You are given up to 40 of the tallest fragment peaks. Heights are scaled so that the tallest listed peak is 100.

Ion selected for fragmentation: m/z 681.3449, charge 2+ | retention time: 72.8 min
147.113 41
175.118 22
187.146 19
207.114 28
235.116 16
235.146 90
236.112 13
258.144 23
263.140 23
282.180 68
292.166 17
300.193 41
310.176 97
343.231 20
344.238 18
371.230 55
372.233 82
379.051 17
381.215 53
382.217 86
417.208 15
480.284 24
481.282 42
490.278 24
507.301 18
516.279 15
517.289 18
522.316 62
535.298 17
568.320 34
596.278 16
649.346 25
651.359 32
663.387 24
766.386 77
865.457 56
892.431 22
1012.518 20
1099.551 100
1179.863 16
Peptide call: YVSFVDEPHIR [99%]
Formula: C63H92N16O18 | Matched intensity: 32% | Bond coverage: 7 of 10 | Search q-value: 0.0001 | Source protein: P2X purinoceptor 7 (P2rx7, Q9Z1M0) | Protein positions: 400-410 | Organism: Mus musculus | Precursor neutral mass: 1360.675 Da | Order not shown by the fragments: Y1-V2, P8-I10
Ions assigned:
y(1) 175.118
a(2) 235.146
b(2) 263.140
y(4) 522.316
y(5) 651.359
y(6) 766.386
y(7) 865.457
y(8) 1012.518
y(9) 1099.551

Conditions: Sample from Mus musculus. Protein digestion was performed with trypsin. The instrument was Orbitrap Exploris 480, and the fragmentation method was HCD.